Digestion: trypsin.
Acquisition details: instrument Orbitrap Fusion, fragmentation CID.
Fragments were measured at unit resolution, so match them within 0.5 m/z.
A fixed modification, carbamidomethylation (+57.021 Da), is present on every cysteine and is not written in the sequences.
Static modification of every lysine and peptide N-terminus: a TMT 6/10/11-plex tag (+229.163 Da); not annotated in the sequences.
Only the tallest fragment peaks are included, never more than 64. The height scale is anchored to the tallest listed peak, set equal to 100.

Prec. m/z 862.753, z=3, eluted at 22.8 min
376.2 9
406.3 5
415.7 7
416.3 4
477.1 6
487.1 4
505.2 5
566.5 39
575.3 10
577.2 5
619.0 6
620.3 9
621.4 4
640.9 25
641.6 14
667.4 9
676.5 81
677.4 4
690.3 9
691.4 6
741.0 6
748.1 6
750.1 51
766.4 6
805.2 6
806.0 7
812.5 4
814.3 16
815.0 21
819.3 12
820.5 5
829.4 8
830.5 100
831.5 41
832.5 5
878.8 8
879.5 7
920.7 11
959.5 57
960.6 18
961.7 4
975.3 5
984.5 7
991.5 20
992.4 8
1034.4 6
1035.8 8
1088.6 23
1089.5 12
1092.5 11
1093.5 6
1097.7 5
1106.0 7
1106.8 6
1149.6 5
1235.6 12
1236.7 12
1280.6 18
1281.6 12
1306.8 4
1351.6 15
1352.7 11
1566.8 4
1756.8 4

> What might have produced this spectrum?
M[Oxidation]NAQETATGMAFEEPIDEK
Confidence: high, 99%
Competing matches: nothing close

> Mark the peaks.
y5 830.5
b11^2 676.5
y6 959.5
b12^2 750.1
y5 iso1 831.5
b9-H2O^2 566.5
b10^2 640.9
y7 1088.6
b7 991.5
y6 iso1 960.6
b10 1280.6
b13^2 814.3
b11 1351.6
y8 1235.6
b5 819.3
y7 iso1 1089.5
b10 iso1 1281.6
y8 iso1 1236.7
b11 iso1 1352.7
b8 1092.5
b9^2 575.3
y1 376.2
y3 620.3
b11-H2O^2 667.4
b4 690.3
b14^2 878.8
b7 iso1 992.4
y5^2 415.7
b16^2 984.5
b8 iso1 1093.5
y11^2 748.1
b12-H2O^2 741.0
b9 1149.6
b5 iso1 820.5
y9 1306.8
b14 1756.8
y5-H2O 812.5
y3 iso1 621.4

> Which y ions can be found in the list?
y1, y3, y5, y6, y7, y8, y9 and y11.